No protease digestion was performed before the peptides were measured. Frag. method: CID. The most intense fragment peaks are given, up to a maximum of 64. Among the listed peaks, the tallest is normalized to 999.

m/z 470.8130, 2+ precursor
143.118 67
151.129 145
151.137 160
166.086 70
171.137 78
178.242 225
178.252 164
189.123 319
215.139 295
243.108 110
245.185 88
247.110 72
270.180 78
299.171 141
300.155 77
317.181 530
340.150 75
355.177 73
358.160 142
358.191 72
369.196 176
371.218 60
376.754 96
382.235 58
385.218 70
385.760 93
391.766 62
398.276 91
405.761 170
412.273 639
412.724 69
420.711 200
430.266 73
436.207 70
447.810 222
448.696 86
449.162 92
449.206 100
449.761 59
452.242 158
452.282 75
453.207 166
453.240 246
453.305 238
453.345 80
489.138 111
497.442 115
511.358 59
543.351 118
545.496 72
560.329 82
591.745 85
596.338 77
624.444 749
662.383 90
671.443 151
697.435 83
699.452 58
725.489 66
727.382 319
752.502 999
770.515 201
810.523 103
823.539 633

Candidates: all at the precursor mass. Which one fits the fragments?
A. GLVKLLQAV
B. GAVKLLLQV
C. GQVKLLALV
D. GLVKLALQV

Candidate A. Matched fragment ions of the b and y series: 15 for A, 2 for B, 2 for C and 10 for D.

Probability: 99%
Fragment annotation:
* 143.118 = a2
* 189.123 = y2
* 270.180 = b3
* 299.171 = y3-H2O
* 300.155 = y3-NH3
* 317.181 = y3
* 376.754 = b7(2+)
* 385.760 = y7(2+)
* 398.276 = b4
* 412.273 = b8(2+)
* 430.266 = y4
* 511.358 = b5
* 543.351 = y5
* 624.444 = b6
* 671.443 = y6
* 752.502 = b7
* 770.515 = y7
* 823.539 = b8